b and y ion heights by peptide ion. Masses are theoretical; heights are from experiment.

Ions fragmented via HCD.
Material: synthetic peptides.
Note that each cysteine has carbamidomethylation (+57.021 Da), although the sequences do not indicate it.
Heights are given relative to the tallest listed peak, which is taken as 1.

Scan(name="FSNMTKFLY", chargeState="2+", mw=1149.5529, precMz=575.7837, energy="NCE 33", mz_array=[182.081, 235.108, 295.165, 349.151, 570.329, 671.376, 709.334, 802.417, 856.402, 916.460, 969.486, 1003.492], intensity_array=[1.000, 0.260, 0.150, 0.260, 0.260, 0.330, 0.280, 0.130, 0.420, 0.140, 0.150, 0.180], ann=["y1", "b2", "y2", "b3", "y4", "y5", "b6", "y6", "b7", "y7", "b8", "y8"])

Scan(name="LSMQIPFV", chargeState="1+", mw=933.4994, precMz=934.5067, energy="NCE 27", mz_array=[201.123, 265.155, 332.164, 362.207, 460.222, 475.292, 573.307, 670.359, 817.428], intensity_array=[0.030, 0.040, 0.020, 0.570, 1.000, 0.140, 0.700, 0.030, 0.050], ann=["b2", "y2", "b3", "y3", "b4", "y4", "b5", "b6", "b7"])

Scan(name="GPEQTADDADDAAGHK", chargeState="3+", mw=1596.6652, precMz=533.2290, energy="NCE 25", mz_array=[147.113, 155.081, 242.137, 284.124, 284.172, 299.651, 341.193, 357.164, 392.683, 412.183, 412.230, 450.196, 483.267, 507.710, 513.230, 543.228, 584.267, 593.752, 598.294, 657.781, 699.294, 713.321, 722.303, 726.287, 784.358, 814.321, 885.358, 899.385, 1000.385, 1014.412, 1085.449, 1115.412, 1186.497], intensity_array=[0.060, 0.500, 0.070, 0.350, 0.050, 0.170, 0.160, 0.190, 0.190, 0.260, 0.260, 0.190, 0.300, 0.320, 0.150, 0.530, 0.100, 0.960, 0.390, 0.490, 0.110, 1.000, 0.540, 0.040, 0.160, 0.330, 0.070, 0.120, 0.060, 0.220, 0.060, 0.110, 0.050], ann=["y1", "b2", "y5²⁺", "b3", "y2", "y6²⁺", "y3", "y7²⁺", "y8²⁺", "b4", "y4", "y9²⁺", "y5", "y10²⁺", "b5", "y11²⁺", "b6", "y12²⁺", "y6", "y13²⁺", "b7", "y7", "y14²⁺", "b15²⁺", "y8", "b8", "b9", "y9", "b10", "y10", "y11", "b11", "y12"])

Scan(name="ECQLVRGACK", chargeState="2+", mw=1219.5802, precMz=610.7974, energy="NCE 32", mz_array=[147.113, 290.081, 307.143, 418.139, 435.202, 466.261, 531.223, 546.276, 591.303, 690.372, 786.393, 803.456, 843.414, 931.514, 1074.482], intensity_array=[1.000, 0.469, 0.679, 0.235, 0.321, 0.173, 0.099, 0.210, 0.543, 0.617, 0.148, 0.444, 0.086, 0.420, 0.111], ann=["y1", "b2", "y2", "b3", "y4", "y8²⁺", "b4", "y9²⁺", "y5", "y6", "b6", "y7", "b7", "y8", "b9"])

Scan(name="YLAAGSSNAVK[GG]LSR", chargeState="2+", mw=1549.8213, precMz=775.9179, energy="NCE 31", mz_array=[175.119, 262.151, 277.155, 348.192, 375.235, 419.229, 451.264, 476.250, 494.780, 538.296, 563.282, 566.807, 602.326, 617.373, 637.844, 694.386, 716.441, 787.478, 835.394, 901.521, 988.553, 1075.585, 1132.607, 1176.601, 1203.644, 1274.681, 1387.765], intensity_array=[0.070, 0.150, 0.720, 0.520, 0.180, 0.070, 0.010, 0.030, 0.040, 0.040, 0.010, 0.070, 0.110, 0.340, 0.300, 0.080, 0.270, 0.200, 0.040, 0.250, 0.400, 0.310, 1.000, 0.030, 0.580, 0.680, 0.020], ann=["y1", "y2", "b2", "b3", "y3", "b4", "y7²⁺", "b5", "y8²⁺", "y9²⁺", "b6", "y10²⁺", "y11²⁺", "y4", "y12²⁺", "y13²⁺", "y5", "y6", "b9", "y7", "y8", "y9", "y10", "b11", "y11", "y12", "y13"])

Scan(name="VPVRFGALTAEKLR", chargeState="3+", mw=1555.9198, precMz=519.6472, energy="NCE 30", mz_array=[175.119, 197.128, 208.653, 273.174, 288.203, 308.692, 359.216, 364.216, 415.758, 416.298, 420.758, 471.282, 506.801, 545.341, 616.378, 631.372, 635.369, 656.388, 680.907, 717.425, 727.425, 729.433, 830.509, 840.509, 941.557, 1012.594], intensity_array=[0.044, 0.044, 0.022, 0.033, 0.033, 0.089, 0.189, 0.044, 0.056, 0.089, 0.044, 0.067, 0.011, 0.211, 0.289, 0.033, 0.022, 0.011, 0.244, 0.278, 0.211, 1.000, 0.022, 0.100, 0.033, 0.011], ann=["y1", "b2", "y3²⁺", "y4²⁺", "y2", "y5²⁺", "y6²⁺", "b7²⁺", "y7²⁺", "y3", "b8²⁺", "b9²⁺", "b10²⁺", "y4", "y5", "y11²⁺", "b12²⁺", "b6", "y12²⁺", "y6", "b7", "y13²⁺", "y7", "b8", "b9", "b10"])

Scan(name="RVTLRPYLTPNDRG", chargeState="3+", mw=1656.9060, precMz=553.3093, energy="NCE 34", mz_array=[232.140, 313.708, 470.309, 550.832, 558.263, 656.380, 659.311, 701.875, 713.894, 751.410, 772.395, 1032.511], intensity_array=[0.857, 0.714, 0.143, 0.428, 0.857, 0.286, 0.428, 0.286, 1.000, 0.286, 0.286, 0.428], ann=["y2", "b5²⁺", "b4", "b9²⁺", "y5", "b11²⁺", "y6", "y12²⁺", "b12²⁺", "y13²⁺", "y7", "y9"])

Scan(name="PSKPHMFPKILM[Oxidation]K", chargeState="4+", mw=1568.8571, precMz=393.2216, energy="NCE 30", mz_array=[147.113, 157.097, 185.092, 260.662, 274.153, 294.148, 313.187, 339.673, 350.857, 373.236, 388.551, 407.232, 413.207, 419.900, 426.246, 446.770, 461.734, 491.609, 512.290, 520.316, 525.781, 547.299, 580.820, 582.323, 629.346, 648.411, 678.339, 745.464, 825.408, 892.532, 1023.573], intensity_array=[0.420, 0.210, 0.170, 0.190, 0.210, 0.540, 0.120, 0.230, 0.040, 0.360, 0.160, 1.000, 0.830, 0.160, 0.130, 0.050, 0.250, 0.110, 0.040, 0.420, 0.310, 0.050, 0.200, 0.040, 0.500, 0.100, 0.100, 0.260, 0.320, 0.080, 0.150], ann=["y1", "b3²⁺", "b2", "y4²⁺", "b5²⁺", "y2", "b3", "b6²⁺", "b9³⁺", "y6²⁺", "b10³⁺", "y3", "b7²⁺", "y10³⁺", "b11³⁺", "y7²⁺", "b8²⁺", "y12³⁺", "y8²⁺", "y4", "b9²⁺", "b5", "y9²⁺", "b10²⁺", "y10²⁺", "y5", "b6", "y6", "b7", "y7", "y8"])

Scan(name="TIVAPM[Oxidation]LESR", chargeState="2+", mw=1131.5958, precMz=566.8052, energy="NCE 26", mz_array=[215.139, 262.151, 314.207, 374.687, 385.245, 391.194, 410.205, 459.739, 504.278, 516.281, 651.313, 748.366, 819.403, 918.471], intensity_array=[0.780, 0.040, 0.450, 0.770, 0.160, 0.020, 0.150, 0.130, 0.020, 0.010, 0.020, 0.900, 0.550, 1.000], ann=["b2", "y2", "b3", "y6²⁺", "b4", "y3", "y7²⁺", "y8²⁺", "y4", "y9²⁺", "y5", "y6", "y7", "y8"])

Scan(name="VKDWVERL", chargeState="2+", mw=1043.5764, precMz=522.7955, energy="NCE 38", mz_array=[132.102, 228.171, 288.203, 343.198, 417.246, 473.261, 516.314, 702.393, 817.420, 945.515], intensity_array=[0.030, 0.070, 0.090, 0.060, 0.090, 0.100, 0.150, 0.610, 1.000, 0.080], ann=["y1", "b2", "y2", "b3", "y3", "y7²⁺", "y4", "y5", "y6", "y7"])

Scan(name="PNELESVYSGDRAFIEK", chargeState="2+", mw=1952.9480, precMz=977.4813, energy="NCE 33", mz_array=[147.113, 212.103, 276.155, 341.146, 389.239, 454.230, 583.272, 670.304, 763.446, 935.495, 1022.527, 1185.590, 1284.658, 1371.690, 1500.733], intensity_array=[0.160, 0.670, 0.110, 1.000, 0.100, 0.280, 0.120, 0.090, 0.090, 0.120, 0.170, 0.350, 0.100, 0.140, 0.180], ann=["y1", "b2", "y2", "b3", "y3", "b4", "b5", "b6", "y6", "y8", "y9", "y10", "y11", "y12", "y13"])